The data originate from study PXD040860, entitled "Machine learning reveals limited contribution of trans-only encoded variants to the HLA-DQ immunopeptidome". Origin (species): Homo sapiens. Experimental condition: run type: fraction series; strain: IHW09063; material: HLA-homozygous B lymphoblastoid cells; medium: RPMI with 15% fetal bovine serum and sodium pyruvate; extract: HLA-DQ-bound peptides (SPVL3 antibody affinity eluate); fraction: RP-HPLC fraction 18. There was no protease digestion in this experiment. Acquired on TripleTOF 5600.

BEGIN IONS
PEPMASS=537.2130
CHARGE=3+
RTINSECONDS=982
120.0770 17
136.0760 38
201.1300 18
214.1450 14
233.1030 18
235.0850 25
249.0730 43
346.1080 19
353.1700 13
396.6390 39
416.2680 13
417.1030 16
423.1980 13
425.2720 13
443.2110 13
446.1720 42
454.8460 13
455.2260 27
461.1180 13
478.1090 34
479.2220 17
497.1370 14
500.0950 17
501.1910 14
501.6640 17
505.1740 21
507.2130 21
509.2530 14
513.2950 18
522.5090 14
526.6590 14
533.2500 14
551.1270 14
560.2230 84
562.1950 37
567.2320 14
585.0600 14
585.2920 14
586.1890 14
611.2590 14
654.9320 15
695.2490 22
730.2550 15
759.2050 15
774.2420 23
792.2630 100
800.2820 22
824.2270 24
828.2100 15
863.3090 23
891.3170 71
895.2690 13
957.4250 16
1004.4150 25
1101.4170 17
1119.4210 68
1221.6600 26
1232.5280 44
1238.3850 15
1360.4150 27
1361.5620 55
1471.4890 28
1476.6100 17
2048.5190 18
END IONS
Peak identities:
b7 792.26
b10 2+ 560.22
b8 891.32
b10 1119.42
b12 1361.56
b11 1232.53
y2 249.07
b8 2+ 446.17
b7 2+ 396.64
b5 562.20
b9 1004.42
b2-H2O 235.09
b7-H2O 774.24
b13 1476.61
b10-H2O 1101.42
int. DDVI 443.21
Candidates:
1) HDGHDDDVIDIEDD (99%)
Mods: none
Elemental formula: C64H92N18O31
Monoisotopic mass: 1608.6176 Da
Share of listed intensity explained: 45%
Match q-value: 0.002
Species: Homo sapiens
Neutral mass: 1608.617 Da
Residues whose order the peaks leave open: H1-D5